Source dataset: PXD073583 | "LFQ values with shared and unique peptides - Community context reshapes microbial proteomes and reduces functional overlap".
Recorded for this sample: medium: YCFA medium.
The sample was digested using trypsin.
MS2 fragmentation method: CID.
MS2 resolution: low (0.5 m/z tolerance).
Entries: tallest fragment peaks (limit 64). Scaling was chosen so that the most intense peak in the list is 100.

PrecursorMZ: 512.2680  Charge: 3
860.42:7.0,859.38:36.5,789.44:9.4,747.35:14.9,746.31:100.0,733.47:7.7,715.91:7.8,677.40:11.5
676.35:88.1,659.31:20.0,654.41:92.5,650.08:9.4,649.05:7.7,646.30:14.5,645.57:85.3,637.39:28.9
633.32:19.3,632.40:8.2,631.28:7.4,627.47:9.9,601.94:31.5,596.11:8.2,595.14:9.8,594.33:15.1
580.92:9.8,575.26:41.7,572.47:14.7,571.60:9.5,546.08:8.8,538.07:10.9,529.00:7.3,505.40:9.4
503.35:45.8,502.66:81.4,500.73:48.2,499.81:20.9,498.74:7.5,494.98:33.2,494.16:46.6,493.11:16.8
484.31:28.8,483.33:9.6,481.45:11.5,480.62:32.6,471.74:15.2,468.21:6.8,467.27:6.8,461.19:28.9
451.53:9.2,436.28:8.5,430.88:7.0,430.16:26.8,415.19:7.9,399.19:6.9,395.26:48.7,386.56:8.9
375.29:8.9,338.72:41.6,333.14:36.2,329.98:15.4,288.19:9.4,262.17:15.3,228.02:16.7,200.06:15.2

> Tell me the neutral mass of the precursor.
Mass (neutral) 1533.782 Da, computed as (m/z − 1.00728) × 3.

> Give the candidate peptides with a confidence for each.
1. NLFEEIITNQASR (confidence 99%)

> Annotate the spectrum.
| m/z | ion |
|---|---|
| 262.17 | y(2) |
| 333.14 | y(3) |
| 461.19 | y(4) |
| 575.26 | y(5) |
| 288.19 | y(5)++ |
| 676.35 | y(6) |
| 338.72 | y(6)++ |
| 789.44 | y(7) |
| 395.26 | y(7)++ |
| 580.92 | y(10)++ |
| 654.41 | y(11)++ |
| 228.02 | b(2) |
| 375.29 | b(3) |
| 633.32 | b(5) |
| 746.31 | b(6) |
| 859.38 | b(7) |
| 430.16 | b(7)++ |
| 480.62 | b(8)++ |
| 538.07 | b(9)++ |
| 601.94 | b(10)++ |
| 637.39 | b(11)++ |
| 659.31 | y(6)-NH3 |
| 471.74 | b(8)-H2O++ |
| 200.06 | a(2) |
| 677.40 | y(6) 13C |
| 747.35 | b(6) 13C |
| 860.42 | b(7) 13C |

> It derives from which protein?
ATPase family associated with various cellular activities (AAA) (SAMN02745229_02785, A0A1M5ZXI2, Butyrivibrio fibrisolvens), residues 347 to 359.

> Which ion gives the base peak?
The ion at m/z 746.31 is b(6), corresponding to the first 6 residues (NLFEEI), charge 1+.

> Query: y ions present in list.
y2, y3, y4, y5, y6, y7, y10 and y11.